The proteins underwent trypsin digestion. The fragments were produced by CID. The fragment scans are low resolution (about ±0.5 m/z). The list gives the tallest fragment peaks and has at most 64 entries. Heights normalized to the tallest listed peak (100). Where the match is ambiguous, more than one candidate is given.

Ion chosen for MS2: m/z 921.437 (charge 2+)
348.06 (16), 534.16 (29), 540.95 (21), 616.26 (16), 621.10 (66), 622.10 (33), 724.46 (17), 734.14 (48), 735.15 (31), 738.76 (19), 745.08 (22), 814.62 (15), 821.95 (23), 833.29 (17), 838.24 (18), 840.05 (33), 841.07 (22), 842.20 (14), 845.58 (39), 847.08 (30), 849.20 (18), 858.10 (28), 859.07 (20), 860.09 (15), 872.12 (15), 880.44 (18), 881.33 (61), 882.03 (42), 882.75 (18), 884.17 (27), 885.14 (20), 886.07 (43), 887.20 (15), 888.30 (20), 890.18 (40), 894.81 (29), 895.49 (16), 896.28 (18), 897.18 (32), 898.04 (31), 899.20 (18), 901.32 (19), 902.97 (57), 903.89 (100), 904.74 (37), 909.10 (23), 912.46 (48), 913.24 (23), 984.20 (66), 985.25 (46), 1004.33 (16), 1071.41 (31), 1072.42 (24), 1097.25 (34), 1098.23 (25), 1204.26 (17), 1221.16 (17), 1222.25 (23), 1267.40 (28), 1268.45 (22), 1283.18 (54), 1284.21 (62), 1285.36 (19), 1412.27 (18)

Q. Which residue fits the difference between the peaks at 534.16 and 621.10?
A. Delta = 86.94; match: serine (S) (residue mass 87.03).

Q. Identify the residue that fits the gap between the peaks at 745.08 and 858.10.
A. The match is leucine or isoleucine (L/I): gap 113.02, residue mass 113.08.

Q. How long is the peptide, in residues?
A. Residue count: 18.

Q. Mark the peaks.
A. 348.06 [y(3)] | 534.16 [y(4)] | 540.95 [b(7)-18] | 621.10 [y(5)] | 622.10 [y(5) isotope] | 734.14 [y(6)] | 745.08 [b(9)] | 849.20 [y(16)^2] | 858.10 [b(10)] | 897.18 [y(7)] | 912.46 [precursor-18^2] | 984.20 [y(8)] | 985.25 [y(8) isotope] | 1097.25 [y(9)] | 1098.23 [y(9) isotope] | 1204.26 [b(13)-17]

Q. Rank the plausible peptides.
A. GSGSAAQGEISYLSWNSK
Posterior probability: 99%